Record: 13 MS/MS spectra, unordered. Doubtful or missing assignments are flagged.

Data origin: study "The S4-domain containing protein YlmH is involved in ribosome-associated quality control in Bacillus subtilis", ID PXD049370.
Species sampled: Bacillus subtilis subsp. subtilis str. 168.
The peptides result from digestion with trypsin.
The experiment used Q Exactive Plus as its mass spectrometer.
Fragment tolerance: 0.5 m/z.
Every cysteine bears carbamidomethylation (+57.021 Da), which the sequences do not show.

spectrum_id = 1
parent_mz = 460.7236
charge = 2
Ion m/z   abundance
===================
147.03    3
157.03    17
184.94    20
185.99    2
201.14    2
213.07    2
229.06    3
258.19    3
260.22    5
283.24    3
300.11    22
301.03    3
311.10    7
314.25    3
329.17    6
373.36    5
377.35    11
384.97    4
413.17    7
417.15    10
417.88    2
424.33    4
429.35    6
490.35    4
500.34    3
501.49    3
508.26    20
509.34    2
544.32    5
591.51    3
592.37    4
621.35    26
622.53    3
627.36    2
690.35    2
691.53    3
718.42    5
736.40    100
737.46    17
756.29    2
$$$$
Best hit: [+26.0157]-SADLMTEK - 60%; else none of these - 40%
Peaks accounted for:
m/z 147.03: y1
m/z 377.35: y3
m/z 508.26: y4
m/z 621.35: y5
m/z 736.40: y6
m/z 184.94: b2
m/z 300.11: b3
m/z 413.17: b4
m/z 544.32: b5
m/z 258.19: y2-H2O
m/z 718.42: y6-H2O
m/z 627.36: b6-H2O
m/z 756.29: b7-H2O
m/z 157.03: a2
m/z 509.34: y4+i
m/z 622.53: y5+i
m/z 737.46: y6+i

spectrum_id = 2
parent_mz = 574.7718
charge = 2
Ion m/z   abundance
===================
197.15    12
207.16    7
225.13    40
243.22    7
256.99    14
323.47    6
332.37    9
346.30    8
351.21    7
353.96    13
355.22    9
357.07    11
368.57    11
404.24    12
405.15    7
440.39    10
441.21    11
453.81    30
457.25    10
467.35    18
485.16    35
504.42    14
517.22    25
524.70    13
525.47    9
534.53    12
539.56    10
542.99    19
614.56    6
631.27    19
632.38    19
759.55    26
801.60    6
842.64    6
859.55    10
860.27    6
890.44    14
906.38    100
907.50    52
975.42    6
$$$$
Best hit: [+27.9949]-ITM[+15.9949]QNLNDR - 45%; else [+27.9949]-LTM[+15.9949]QNLNDR - 45%
The sequence fits with Ile and with Leu.
Peaks accounted for under the best match:
m/z 404.24: y3
m/z 517.22: y4
m/z 631.27: y5
m/z 759.55: y6
m/z 906.38: y7
m/z 453.81: y7^2
m/z 504.42: y8^2
m/z 243.22: b2
m/z 632.38: b5
m/z 859.55: b7
m/z 225.13: b2-H2O
m/z 907.50: y7+i

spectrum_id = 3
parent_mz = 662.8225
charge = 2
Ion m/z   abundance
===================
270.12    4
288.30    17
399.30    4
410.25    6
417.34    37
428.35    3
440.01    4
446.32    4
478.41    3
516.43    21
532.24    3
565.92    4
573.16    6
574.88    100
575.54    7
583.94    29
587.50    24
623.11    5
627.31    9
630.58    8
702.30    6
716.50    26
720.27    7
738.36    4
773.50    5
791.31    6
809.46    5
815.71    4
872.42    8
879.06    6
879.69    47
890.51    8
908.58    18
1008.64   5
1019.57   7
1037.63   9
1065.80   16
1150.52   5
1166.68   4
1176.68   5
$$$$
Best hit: ASTGEYEAVELR - 99%
Modifications: none
Theoretical neutral mass: 1323.6307 Da
Explained intensity: 80%
Peaks accounted for:
m/z 288.30: y2
m/z 417.34: y3
m/z 516.43: y4
m/z 587.50: y5
m/z 716.50: y6
m/z 879.69: y7
m/z 1008.64: y8
m/z 1065.80: y9
m/z 1166.68: y10
m/z 583.94: y10^2
m/z 627.31: y11^2
m/z 446.32: b5
m/z 738.36: b7
m/z 809.46: b8
m/z 908.58: b9
m/z 1037.63: b10
m/z 1150.52: b11
m/z 399.30: y3-H2O
m/z 574.88: y10-H2O^2
m/z 428.35: b5-H2O
m/z 890.51: b9-H2O
m/z 1019.57: b10-H2O

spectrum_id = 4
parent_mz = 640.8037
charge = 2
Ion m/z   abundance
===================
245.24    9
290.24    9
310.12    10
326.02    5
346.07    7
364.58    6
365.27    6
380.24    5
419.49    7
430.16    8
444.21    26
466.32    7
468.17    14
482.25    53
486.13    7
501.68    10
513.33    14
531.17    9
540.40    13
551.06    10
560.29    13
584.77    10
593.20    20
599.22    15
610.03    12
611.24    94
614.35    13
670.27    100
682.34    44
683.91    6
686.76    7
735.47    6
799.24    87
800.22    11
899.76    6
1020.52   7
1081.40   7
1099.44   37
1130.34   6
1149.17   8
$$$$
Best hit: IEDQLAETAQY - 99%
Modifications: none
Theoretical neutral mass: 1279.5932 Da
Explained intensity: 68%
Peaks accounted for:
m/z 310.12: y2
m/z 482.25: y4
m/z 611.24: y5
m/z 682.34: y6
m/z 486.13: b4
m/z 599.22: b5
m/z 670.27: b6
m/z 799.24: b7
m/z 1099.44: b10
m/z 593.20: y5-H2O
m/z 1020.52: y9-H2O
m/z 468.17: b4-H2O
m/z 1081.40: b10-H2O
m/z 800.22: b7+i

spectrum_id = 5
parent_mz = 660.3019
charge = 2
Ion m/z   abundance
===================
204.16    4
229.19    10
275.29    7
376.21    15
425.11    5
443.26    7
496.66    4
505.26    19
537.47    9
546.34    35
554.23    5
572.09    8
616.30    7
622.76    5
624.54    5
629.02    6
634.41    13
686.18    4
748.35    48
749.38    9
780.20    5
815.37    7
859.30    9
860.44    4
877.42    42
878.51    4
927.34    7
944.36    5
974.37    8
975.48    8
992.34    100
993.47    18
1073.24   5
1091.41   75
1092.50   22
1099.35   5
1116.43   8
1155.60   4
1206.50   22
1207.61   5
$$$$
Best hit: IDVDENQ[+0.9840]ETAGK - 98%
Modifications: deamidation on Q7
Theoretical neutral mass: 1318.5889 Da
Explained intensity: 95%
Peaks accounted for:
m/z 204.16: y2
m/z 275.29: y3
m/z 376.21: y4
m/z 505.26: y5
m/z 634.41: y6
m/z 748.35: y7
m/z 877.42: y8
m/z 992.34: y9
m/z 496.66: y9^2
m/z 1091.41: y10
m/z 546.34: y10^2
m/z 1206.50: y11
m/z 229.19: b2
m/z 443.26: b4
m/z 572.09: b5
m/z 686.18: b6
m/z 815.37: b7
m/z 944.36: b8
m/z 1116.43: b10
m/z 616.30: y6-H2O
m/z 859.30: y8-H2O
m/z 974.37: y9-H2O
m/z 975.48: y9-NH3
m/z 537.47: y10-H2O^2
m/z 425.11: b4-H2O
m/z 554.23: b5-H2O
m/z 927.34: b8-NH3
m/z 1099.35: b10-NH3
m/z 1155.60: b11-H2O
m/z 749.38: y7+i
m/z 878.51: y8+i
m/z 993.47: y9+i
m/z 1092.50: y10+i
m/z 1207.61: y11+i

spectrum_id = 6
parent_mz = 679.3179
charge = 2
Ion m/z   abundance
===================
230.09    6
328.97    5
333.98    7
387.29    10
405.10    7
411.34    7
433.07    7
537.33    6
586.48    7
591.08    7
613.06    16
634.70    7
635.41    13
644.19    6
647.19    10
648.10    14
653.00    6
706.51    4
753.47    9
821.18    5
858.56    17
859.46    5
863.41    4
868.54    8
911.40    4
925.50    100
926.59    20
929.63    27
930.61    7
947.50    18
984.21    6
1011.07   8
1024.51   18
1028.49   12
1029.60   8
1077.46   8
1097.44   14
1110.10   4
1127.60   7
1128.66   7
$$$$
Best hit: ADFVGDTDYINK - 99%
Modifications: none
Theoretical neutral mass: 1356.6198 Da
Explained intensity: 46%
Peaks accounted for:
m/z 537.33: y4
m/z 753.47: y6
m/z 868.54: y7
m/z 925.50: y8
m/z 1024.51: y9
m/z 586.48: y10^2
m/z 333.98: b3
m/z 433.07: b4
m/z 706.51: b7
m/z 821.18: b8
m/z 1097.44: b10
m/z 405.10: a4
m/z 926.59: y8+i

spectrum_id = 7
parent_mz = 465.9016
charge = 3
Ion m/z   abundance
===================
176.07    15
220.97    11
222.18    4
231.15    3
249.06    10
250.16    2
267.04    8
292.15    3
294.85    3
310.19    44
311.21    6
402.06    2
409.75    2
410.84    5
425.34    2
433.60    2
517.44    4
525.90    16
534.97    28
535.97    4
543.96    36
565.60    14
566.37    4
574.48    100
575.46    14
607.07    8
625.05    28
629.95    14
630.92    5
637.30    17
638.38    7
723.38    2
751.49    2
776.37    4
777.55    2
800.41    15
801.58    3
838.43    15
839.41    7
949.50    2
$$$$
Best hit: FTSNGITHIDYK - 85%; else none of these - 15%
Modifications: none
Theoretical neutral mass: 1394.6830 Da
Explained intensity: 60%
Peaks accounted for:
m/z 310.19: y2
m/z 776.37: y6
m/z 574.48: y10^2
m/z 625.05: y11^2
m/z 249.06: b2
m/z 543.96: b10^2
m/z 292.15: y2-H2O
m/z 231.15: b2-H2O
m/z 534.97: b10-H2O^2
m/z 220.97: a2
m/z 565.60: y10-H2O^2 or y10-NH3^2
m/z 777.55: y6+i

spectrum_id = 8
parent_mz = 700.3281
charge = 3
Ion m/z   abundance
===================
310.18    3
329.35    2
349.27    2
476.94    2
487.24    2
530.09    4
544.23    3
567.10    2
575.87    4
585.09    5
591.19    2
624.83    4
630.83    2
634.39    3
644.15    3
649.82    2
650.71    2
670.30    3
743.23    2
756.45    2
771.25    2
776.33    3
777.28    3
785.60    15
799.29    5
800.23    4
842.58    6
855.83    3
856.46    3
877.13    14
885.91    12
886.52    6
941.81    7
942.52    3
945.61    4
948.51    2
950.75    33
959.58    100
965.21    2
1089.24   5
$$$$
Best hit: IEDQLAETAQYHGINSFY - 85%; else none of these - 15%
Modifications: none
Theoretical neutral mass: 2097.9643 Da
Explained intensity: 68%
Peaks accounted for:
m/z 530.09: y4
m/z 670.30: b6
m/z 799.29: b7
m/z 785.60: b14^2
m/z 842.58: b15^2
m/z 885.91: b16^2
m/z 959.58: b17^2
m/z 877.13: b16-H2O^2
m/z 950.75: b17-H2O^2 or b17-NH3^2

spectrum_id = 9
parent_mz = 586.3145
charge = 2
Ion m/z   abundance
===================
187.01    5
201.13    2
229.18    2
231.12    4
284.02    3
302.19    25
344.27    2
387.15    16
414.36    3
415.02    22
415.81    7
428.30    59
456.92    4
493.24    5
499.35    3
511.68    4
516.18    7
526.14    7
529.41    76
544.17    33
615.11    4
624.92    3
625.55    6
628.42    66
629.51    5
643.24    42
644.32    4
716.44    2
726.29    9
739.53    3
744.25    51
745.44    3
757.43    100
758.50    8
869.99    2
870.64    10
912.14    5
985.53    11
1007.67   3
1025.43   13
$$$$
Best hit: GEN[+0.9840]IEVTPALK - 99%
Modifications: deamidation on N3
Theoretical neutral mass: 1170.6132 Da
Explained intensity: 91%
Peaks accounted for:
m/z 428.30: y4
m/z 529.41: y5
m/z 628.42: y6
m/z 757.43: y7
m/z 870.64: y8
m/z 985.53: y9
m/z 493.24: y9^2
m/z 187.01: b2
m/z 302.19: b3
m/z 415.02: b4
m/z 544.17: b5
m/z 643.24: b6
m/z 744.25: b7
m/z 1025.43: b10
m/z 739.53: y7-H2O
m/z 284.02: b3-H2O
m/z 526.14: b5-H2O
m/z 726.29: b7-H2O
m/z 387.15: a4
m/z 516.18: a5
m/z 629.51: y6+i
m/z 644.32: b6+i
m/z 745.44: b7+i
m/z 758.50: y7+i

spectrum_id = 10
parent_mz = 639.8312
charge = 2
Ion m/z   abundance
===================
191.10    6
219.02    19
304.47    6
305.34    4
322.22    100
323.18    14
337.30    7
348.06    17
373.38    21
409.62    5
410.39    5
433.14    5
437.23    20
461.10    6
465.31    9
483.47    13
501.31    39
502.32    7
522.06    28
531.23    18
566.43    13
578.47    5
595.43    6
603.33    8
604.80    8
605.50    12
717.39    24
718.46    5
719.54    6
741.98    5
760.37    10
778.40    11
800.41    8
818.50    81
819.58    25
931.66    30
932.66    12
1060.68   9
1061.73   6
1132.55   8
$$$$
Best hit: FAEITTDKPEK - 99%
Modifications: none
Theoretical neutral mass: 1277.6503 Da
Explained intensity: 64%
Peaks accounted for:
m/z 373.38: y3
m/z 501.31: y4
m/z 717.39: y6
m/z 818.50: y7
m/z 409.62: y7^2
m/z 931.66: y8
m/z 1060.68: y9
m/z 531.23: y9^2
m/z 566.43: y10^2
m/z 219.02: b2
m/z 348.06: b3
m/z 461.10: b4
m/z 778.40: b7
m/z 1132.55: b10
m/z 800.41: y7-H2O
m/z 522.06: y9-H2O^2
m/z 760.37: b7-H2O
m/z 191.10: a2
m/z 433.14: a4
m/z 502.32: y4+i
m/z 718.46: y6+i
m/z 819.58: y7+i
m/z 932.66: y8+i
m/z 1061.73: y9+i

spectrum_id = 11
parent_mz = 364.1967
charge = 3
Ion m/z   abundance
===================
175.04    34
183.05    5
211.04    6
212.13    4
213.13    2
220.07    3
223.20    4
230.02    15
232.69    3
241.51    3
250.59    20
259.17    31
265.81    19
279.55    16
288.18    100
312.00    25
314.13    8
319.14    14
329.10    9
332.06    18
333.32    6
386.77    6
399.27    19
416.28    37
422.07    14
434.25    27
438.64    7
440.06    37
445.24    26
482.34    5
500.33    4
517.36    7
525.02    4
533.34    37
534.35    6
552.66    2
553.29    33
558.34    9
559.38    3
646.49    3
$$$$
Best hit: HGHILVDGSR - 99%
Modifications: none
Theoretical neutral mass: 1089.5679 Da
Explained intensity: 35%
Peaks accounted for:
m/z 175.04: y1
m/z 319.14: y3
m/z 434.25: y4
m/z 533.34: y5
m/z 646.49: y6
m/z 332.06: b3
m/z 445.24: b4
m/z 223.20: b4^2
m/z 558.34: b5
m/z 279.55: b5^2
m/z 329.10: b6^2
m/z 386.77: b7^2
m/z 314.13: b3-H2O
m/z 534.35: y5+i
m/z 559.38: b5+i

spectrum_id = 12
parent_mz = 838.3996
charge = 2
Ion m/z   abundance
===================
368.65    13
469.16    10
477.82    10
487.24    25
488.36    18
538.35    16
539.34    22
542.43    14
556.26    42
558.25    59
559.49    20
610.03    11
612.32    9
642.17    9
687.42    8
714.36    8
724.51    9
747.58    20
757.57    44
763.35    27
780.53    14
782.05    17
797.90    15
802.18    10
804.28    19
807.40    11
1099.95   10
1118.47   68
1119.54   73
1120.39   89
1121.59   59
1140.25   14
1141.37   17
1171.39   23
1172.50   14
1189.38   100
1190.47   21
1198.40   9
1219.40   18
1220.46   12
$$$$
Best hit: GLNTAVGDEGGFAPNLGS - 60%; else none of these - 40%
Peaks accounted for:
m/z 487.24: y5
m/z 558.25: y6
m/z 1120.39: y12
m/z 1219.40: y13
m/z 556.26: b6
m/z 1118.47: b12
m/z 1189.38: b13
m/z 469.16: y5-H2O
m/z 687.42: y7-H2O
m/z 538.35: b6-H2O
m/z 539.34: b6-NH3
m/z 1190.47: b13+i
m/z 1220.46: y13+i

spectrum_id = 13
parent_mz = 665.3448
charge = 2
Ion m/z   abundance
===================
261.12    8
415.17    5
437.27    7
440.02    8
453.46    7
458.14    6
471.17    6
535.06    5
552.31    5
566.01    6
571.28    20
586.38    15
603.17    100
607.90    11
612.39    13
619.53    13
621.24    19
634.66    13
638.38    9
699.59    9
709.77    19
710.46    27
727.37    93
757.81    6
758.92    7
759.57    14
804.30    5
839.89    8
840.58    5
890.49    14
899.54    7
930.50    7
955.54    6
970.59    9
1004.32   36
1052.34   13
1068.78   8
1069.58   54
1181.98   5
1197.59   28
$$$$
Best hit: IVINMGVGDAVQN - 99%
Modifications: none
Theoretical neutral mass: 1328.6758 Da
Explained intensity: 64%
Peaks accounted for:
m/z 261.12: y2
m/z 603.17: y6
m/z 759.57: y8
m/z 890.49: y9
m/z 1004.32: y10
m/z 440.02: b4
m/z 571.28: b5
m/z 727.37: b7
m/z 899.54: b9
m/z 970.59: b10
m/z 1069.58: b11
m/z 1197.59: b12
m/z 710.46: b7-NH3